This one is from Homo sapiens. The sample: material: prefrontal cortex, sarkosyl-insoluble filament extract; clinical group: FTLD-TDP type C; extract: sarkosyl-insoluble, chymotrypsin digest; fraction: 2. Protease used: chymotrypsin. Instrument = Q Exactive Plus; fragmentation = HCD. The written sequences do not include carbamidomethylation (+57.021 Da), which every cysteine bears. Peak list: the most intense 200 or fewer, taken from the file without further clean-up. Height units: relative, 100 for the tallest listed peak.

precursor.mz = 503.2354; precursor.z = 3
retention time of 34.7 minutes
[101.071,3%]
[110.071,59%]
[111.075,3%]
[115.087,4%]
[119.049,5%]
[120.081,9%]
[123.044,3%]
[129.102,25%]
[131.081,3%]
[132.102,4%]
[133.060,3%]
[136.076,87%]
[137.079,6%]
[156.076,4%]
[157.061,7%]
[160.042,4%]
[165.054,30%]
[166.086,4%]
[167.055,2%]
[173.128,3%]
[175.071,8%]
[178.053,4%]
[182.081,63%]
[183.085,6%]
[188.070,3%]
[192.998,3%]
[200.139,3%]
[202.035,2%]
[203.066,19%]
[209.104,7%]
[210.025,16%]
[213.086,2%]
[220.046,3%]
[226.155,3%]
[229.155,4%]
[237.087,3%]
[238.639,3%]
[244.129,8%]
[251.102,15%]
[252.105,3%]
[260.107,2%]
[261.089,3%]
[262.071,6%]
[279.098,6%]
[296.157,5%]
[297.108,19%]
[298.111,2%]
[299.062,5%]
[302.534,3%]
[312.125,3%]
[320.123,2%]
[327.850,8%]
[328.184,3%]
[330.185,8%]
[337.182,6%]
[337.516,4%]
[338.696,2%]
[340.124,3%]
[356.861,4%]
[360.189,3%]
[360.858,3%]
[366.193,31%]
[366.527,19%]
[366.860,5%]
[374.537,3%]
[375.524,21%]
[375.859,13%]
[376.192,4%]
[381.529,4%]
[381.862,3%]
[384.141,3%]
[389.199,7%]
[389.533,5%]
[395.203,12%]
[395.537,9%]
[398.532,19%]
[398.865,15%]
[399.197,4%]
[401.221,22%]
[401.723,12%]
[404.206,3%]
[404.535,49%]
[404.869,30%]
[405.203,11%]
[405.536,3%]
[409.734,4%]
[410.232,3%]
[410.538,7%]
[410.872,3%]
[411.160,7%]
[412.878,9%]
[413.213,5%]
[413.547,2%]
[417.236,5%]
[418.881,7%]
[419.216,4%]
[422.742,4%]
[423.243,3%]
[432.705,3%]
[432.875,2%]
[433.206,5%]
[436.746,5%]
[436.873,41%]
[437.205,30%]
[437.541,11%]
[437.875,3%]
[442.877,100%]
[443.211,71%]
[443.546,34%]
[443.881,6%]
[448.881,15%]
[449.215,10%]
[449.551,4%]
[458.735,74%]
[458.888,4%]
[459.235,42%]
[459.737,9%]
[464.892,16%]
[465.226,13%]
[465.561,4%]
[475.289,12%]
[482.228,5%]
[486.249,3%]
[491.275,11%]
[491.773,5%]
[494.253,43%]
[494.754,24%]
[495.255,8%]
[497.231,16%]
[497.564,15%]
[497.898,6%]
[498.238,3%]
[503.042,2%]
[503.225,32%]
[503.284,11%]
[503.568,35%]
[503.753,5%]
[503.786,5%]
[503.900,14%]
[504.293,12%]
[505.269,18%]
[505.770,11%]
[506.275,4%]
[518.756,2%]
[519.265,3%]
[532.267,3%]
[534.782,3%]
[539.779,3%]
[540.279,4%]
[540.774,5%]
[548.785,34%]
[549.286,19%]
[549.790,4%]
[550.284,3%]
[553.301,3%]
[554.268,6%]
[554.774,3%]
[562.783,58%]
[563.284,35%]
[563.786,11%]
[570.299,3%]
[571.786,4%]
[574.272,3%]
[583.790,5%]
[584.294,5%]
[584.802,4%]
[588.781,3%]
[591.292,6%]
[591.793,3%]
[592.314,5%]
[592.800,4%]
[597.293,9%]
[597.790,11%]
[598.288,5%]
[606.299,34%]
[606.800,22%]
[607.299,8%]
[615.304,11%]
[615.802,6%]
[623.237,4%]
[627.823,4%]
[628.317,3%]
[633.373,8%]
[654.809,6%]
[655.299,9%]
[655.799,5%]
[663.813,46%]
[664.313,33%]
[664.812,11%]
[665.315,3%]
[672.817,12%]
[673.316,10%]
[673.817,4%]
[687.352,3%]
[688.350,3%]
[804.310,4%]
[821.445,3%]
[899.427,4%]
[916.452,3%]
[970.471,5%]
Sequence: DYRRLPDAHSDY (98%)
Modified residues: none
Molecular formula: C65H94N20O22
Calculated monoisotopic mass: 1506.6852 Da
Intensity explained: 44%
Cleavages seen: 10 of 11
Source protein: RNA-binding protein 14 (RBM14, Q96PK6)
Position in protein: 634-645
Protein's organism: Homo sapiens
What each peak is: [(182.081, "y1"), (297.108, "y2"), (384.141, "y3"), (804.310, "y7"), (615.304, "y10^2"), (410.538, "y10^3"), (464.892, "y11^3"), (279.098, "b2"), (296.157, "b4^2"), (401.221, "b6^2"), (458.735, "b7^2"), (494.253, "b8^2"), (562.783, "b9^2"), (606.299, "b10^2"), (663.813, "b11^2"), (261.089, "b2-18"), (574.272, "b4-17"), (687.352, "b5-17"), (899.427, "b7-17"), (970.471, "b8-17"), (554.268, "b9-17^2"), (597.293, "b10-18^2"), (597.790, "b10-17^2"), (654.809, "b11-18^2"), (655.299, "b11-17^2"), (251.102, "a2"), (497.231, "parent-18^3"), (175.071, "internal-SD-28"), (203.066, "internal-SD"), (209.104, "internal-AH"), (213.086, "internal-PD"), (340.124, "internal-HSD"), (411.160, "internal-DAHS"), (623.237, "internal-PDAHSD"), (110.071, "H immonium"), (136.076, "Y immonium"), (111.075, "H immonium 13C"), (137.079, "Y immonium 13C"), (183.085, "y1 13C"), (252.105, "a2 13C"), (298.111, "y2 13C"), (401.723, "b6^2 13C"), (410.872, "y10^3 13C"), (459.235, "b7^2 13C"), (459.737, "b7^2 13C2"), (465.226, "y11^3 13C"), (465.561, "y11^3 13C2"), (494.754, "b8^2 13C"), (495.255, "b8^2 13C2"), (497.564, "parent-18^3 13C"), (497.898, "parent-18^3 13C2"), (554.774, "b9-17^2 13C"), (563.284, "b9^2 13C"), (563.786, "b9^2 13C2"), (598.288, "b10-17^2 13C"), (606.800, "b10^2 13C"), (607.299, "b10^2 13C2"), (615.802, "y10^2 13C"), (655.799, "b11-17^2 13C"), (664.313, "b11^2 13C"), (664.812, "b11^2 13C2"), (665.315, "b11^2 13C3"), (688.350, "b5-17 13C")]